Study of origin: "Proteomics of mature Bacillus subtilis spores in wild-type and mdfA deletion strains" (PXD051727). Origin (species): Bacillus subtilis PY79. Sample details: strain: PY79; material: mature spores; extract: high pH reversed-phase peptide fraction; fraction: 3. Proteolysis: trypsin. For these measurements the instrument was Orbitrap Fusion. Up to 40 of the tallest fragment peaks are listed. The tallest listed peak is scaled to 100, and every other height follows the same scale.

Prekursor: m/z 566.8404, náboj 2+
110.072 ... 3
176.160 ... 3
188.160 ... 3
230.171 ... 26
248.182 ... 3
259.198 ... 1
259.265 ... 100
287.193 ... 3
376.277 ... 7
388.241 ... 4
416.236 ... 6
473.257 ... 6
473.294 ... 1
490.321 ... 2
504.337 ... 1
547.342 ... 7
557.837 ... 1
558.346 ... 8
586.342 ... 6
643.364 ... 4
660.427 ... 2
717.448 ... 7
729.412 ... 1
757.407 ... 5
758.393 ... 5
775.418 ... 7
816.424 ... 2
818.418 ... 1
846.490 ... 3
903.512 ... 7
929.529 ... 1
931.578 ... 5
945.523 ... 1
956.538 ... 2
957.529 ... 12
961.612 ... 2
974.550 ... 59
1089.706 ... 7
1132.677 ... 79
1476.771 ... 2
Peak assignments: 376.277: y1, 490.321: y2, 547.342: y3, 660.427: y4, 717.448: y5, 846.490: y6, 287.193: b1, 416.236: b2, 473.257: b3, 586.342: b4, 643.364: b5, 757.407: b6, 473.294: y2-NH3, 259.198: a1, 388.241: a2, 558.346: a4, 729.412: a6, 557.837: precursor-H2O^2, 1132.677: precursor, 230.171: intact tag
Putative IDs:
1) [TMT6plex]-GEGLGNK[TMT6plex]	very strong, 99%
Modified residues: a TMT 6/10/11-plex tag on the N-terminus and a TMT 6/10/11-plex tag on K7
Formula: C43[13C]8H87N11[15N]2O15
Share of listed intensity explained: 44%
Cleavages seen: 6 of 6
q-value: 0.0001
Protein match: Ribosome-binding ATPase YchF (ychF, P37518)
Organism: Bacillus subtilis
Order taken from the database: none